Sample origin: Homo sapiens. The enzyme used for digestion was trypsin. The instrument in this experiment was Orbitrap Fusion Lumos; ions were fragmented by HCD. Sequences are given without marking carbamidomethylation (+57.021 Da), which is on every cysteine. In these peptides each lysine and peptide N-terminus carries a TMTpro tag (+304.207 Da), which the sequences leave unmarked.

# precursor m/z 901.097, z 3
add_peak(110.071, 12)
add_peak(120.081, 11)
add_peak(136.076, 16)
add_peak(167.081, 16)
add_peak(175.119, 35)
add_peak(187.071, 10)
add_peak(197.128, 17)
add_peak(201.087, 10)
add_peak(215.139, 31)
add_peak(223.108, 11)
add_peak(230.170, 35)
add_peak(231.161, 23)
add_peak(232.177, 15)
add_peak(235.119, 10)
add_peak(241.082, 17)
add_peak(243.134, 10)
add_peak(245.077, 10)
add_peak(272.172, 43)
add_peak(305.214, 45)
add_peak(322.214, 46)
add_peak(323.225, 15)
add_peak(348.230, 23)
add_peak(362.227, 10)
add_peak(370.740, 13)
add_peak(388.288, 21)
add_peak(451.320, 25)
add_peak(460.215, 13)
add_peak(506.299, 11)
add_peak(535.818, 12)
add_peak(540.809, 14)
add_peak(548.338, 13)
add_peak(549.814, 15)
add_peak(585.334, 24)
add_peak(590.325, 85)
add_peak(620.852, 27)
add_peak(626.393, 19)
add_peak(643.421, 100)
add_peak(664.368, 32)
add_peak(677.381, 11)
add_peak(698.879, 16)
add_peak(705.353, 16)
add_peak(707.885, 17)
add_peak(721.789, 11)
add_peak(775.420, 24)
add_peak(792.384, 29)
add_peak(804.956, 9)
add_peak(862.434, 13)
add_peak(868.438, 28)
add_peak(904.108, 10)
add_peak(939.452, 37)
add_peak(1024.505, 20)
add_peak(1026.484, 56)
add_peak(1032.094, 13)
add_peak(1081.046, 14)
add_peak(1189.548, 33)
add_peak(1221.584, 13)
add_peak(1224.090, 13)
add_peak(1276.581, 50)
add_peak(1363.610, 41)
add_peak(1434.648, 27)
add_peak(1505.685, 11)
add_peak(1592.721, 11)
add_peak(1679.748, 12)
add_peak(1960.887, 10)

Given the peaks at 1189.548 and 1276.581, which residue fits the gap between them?
Spacing 87.033 -> serine (S), residue mass 87.032.

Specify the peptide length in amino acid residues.
It has 22 residues.

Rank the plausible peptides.
RLS(ph)PPSSSAASSYSFSDLNSTR
Confidence: very strong

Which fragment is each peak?
imm. F (120.08) | imm. Y (136.08) | y1 (175.12) | b1²⁺ (231.16) | tag ion (305.21) | b3-H3PO4²⁺ (322.21) | b4-H3PO4²⁺ (370.74) | y4-NH3 (460.22) | b7-H3PO4²⁺ (506.30) | b8-H3PO4²⁺ (549.81) | b9-H3PO4²⁺ (585.33) | y5 (590.33) | b10-H3PO4²⁺ (620.85) | b3-H3PO4 (643.42) | b11-H3PO4²⁺ (664.37) | y6 (705.35) | b12-H3PO4²⁺ (707.89) | y7 (792.38) | precursor-H3PO4³⁺ (868.44) | y8 (939.45) | y9 (1026.48) | y10 (1189.55) | y11 (1276.58) | y12 (1363.61) | y13 (1434.65) | y14 (1505.69) | y15 (1592.72) | y16 (1679.75) | y19 (1960.89)

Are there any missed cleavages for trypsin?
Yes: after R1 (1 in all).